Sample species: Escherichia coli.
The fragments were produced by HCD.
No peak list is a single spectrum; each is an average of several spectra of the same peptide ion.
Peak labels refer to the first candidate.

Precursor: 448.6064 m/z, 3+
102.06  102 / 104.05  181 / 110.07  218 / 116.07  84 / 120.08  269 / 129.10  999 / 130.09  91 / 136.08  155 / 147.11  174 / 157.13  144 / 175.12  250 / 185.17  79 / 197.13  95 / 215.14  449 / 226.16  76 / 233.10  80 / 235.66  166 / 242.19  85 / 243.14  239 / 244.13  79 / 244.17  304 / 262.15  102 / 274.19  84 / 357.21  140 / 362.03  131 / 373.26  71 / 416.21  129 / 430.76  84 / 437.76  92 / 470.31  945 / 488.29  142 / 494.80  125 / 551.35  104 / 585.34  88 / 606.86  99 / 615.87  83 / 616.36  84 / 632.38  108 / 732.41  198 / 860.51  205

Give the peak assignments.
| m/z | ion |
|---|---|
| 102.06 | immonium E |
| 120.08 | immonium F |
| 175.12 | y(1)+ |
| 197.13 | internal PV |
| 215.14 | a(2)+ |
| 235.66 | y(4)++ |
| 242.19 | internal LK |
| 243.14 | b(2)+ |
| 274.19 | y(2)+ |
| 373.26 | y(3)+ |
| 430.76 | y(7)++ |
| 437.76 | b(7)++ |
| 470.31 | y(4)+ |
| 494.80 | y(8)++ |
| 551.35 | y(9)++ |
| 585.34 | y(5)+ |
| 606.86 | y(10)-H2O++ |
| 615.87 | y(10)++ |
| 616.36 | y(10)++ M+1 |
| 732.41 | y(6)+ |
| 860.51 | y(7)+ |

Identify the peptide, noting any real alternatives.
LELKKFDPVVR
P(correct): 0.99
Alternative assignments: none

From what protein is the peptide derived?
Large ribosomal subunit protein bL33 (rpmG, P0A7N9), residues 34 to 44.

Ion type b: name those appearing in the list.
b2 and b7.

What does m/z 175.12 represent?
The ion at m/z 175.12 is y(1)+, corresponding to the last residue (R), charge 1+.

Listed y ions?
y1, y2, y3, y4, y5, y6, y7, y8, y9 and y10.